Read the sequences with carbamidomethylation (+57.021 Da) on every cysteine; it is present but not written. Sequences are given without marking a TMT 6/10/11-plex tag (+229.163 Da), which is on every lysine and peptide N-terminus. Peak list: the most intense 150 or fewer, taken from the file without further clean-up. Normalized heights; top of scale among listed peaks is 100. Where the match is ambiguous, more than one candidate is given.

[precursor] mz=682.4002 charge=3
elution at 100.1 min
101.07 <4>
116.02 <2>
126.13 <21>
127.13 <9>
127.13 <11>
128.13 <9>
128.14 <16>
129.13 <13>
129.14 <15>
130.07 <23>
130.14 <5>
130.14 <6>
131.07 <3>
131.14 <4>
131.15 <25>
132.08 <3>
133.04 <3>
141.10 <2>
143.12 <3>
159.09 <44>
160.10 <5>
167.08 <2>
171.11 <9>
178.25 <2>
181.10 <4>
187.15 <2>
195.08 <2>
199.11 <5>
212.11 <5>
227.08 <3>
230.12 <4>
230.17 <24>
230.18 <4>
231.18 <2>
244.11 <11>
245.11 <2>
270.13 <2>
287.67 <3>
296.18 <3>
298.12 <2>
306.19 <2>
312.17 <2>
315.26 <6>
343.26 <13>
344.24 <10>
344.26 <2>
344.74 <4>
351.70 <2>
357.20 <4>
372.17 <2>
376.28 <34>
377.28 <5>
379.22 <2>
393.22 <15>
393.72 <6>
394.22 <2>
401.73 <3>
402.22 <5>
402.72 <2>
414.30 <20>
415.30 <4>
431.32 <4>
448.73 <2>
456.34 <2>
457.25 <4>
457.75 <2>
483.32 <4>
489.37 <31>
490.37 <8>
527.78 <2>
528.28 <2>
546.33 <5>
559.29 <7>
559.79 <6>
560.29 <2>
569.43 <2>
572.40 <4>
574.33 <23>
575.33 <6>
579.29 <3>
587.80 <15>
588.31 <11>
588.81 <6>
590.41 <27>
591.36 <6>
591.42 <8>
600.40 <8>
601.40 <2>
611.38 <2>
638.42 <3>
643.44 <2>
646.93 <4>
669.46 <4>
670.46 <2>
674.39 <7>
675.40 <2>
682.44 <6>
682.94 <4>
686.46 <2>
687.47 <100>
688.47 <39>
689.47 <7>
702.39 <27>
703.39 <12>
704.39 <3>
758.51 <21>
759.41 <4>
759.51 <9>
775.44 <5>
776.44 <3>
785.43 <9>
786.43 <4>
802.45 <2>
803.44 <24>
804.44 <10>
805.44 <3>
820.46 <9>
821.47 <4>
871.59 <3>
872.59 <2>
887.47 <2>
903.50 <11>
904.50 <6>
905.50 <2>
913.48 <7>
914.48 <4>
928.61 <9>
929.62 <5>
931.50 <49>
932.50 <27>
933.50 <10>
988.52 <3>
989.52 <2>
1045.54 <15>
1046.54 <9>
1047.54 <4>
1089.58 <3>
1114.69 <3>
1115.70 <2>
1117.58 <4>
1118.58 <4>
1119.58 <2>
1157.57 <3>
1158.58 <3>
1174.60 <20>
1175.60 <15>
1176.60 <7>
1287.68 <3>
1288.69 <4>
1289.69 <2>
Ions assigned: 101.07 -> immonium Q, 126.13 -> reporter ion, 127.13 -> reporter ion, 127.13 -> reporter ion, 128.13 -> reporter ion, 128.14 -> reporter ion, 129.13 -> reporter ion, 129.14 -> reporter ion, 130.14 -> reporter ion, 130.14 -> reporter ion, 131.14 -> reporter ion, 131.15 -> reporter ion, 133.04 -> immonium C(cam), 143.12 -> int. GL-CO, 159.09 -> immonium W, 160.10 -> immonium W isotope, 171.11 -> int. GL, 181.10 -> int. PT-H2O, 199.11 -> int. PT, 212.11 -> int. QT-H2O, 230.12 -> int. QT, 230.17 -> whole tag, 231.18 -> whole tag isotope, 244.11 -> int. WG, 245.11 -> int. WG isotope, 315.26 -> a1, 343.26 -> b1, 344.24 -> y4++, 344.26 -> b1 isotope, 344.74 -> y4++ isotope, 357.20 -> int. WGL, 372.17 -> int. QWG, 376.28 -> y1, 377.28 -> y1 isotope, 414.30 -> b2, 415.30 -> b2 isotope, 489.37 -> y2, 490.37 -> y2 isotope, 546.33 -> a3, 572.40 -> y3-H2O, 574.33 -> b3, 575.33 -> b3 isotope, 590.41 -> y3, 591.42 -> y3 isotope, 669.46 -> y4-H2O, 670.46 -> y4-H2O isotope, 674.39 -> a4, 675.40 -> a4 isotope, 687.47 -> y4, 688.47 -> y4 isotope, 689.47 -> y4 2nd isotope, 702.39 -> b4, 703.39 -> b4 isotope, 704.39 -> b4 2nd isotope, 758.51 -> y5, 759.51 -> y5 isotope, 775.44 -> a5, 776.44 -> a5 isotope, 785.43 -> b5-H2O, 786.43 -> b5-H2O isotope, 803.44 -> b5, 804.44 -> b5 isotope, 805.44 -> b5 2nd isotope, 871.59 -> y6, 872.59 -> y6 isotope, 903.50 -> a6, 904.50 -> a6 isotope, 905.50 -> a6 2nd isotope, 913.48 -> b6-H2O, 914.48 -> b6-H2O isotope, 928.61 -> y7, 929.62 -> y7 isotope, 931.50 -> b6, 932.50 -> b6 isotope, 933.50 -> b6 2nd isotope, 1089.58 -> a7, 1114.69 -> y8, 1115.70 -> y8 isotope, 1117.58 -> b7, 1118.58 -> b7 isotope, 1119.58 -> b7 2nd isotope, 1157.57 -> b8-NH3, 1158.58 -> b8-NH3 isotope, 1174.60 -> b8, 1175.60 -> b8 isotope, 1176.60 -> b8 2nd isotope, 1287.68 -> b9, 1288.69 -> b9 isotope, 1289.69 -> b9 2nd isotope
Peptide call: IACQTQWGLAPTLK, 0.99
Elemental formula: C87[13C]8H155N21[15N]2O24S; Calculated mass: 2044.1545 Da; Explained intensity: 79%; Species: Desulfitobacterium hafniense; Observed mass: 2044.179 Da

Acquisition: Taxon: Desulfitobacterium hafniense DCB-2. Recorded for this sample: strain: DCB-2; material: cells; extract: OFF-Gel peptide fraction; fraction: 12. Protease used: trypsin. Mass spectrometer: Orbitrap Fusion Lumos. Fragmentation method: HCD.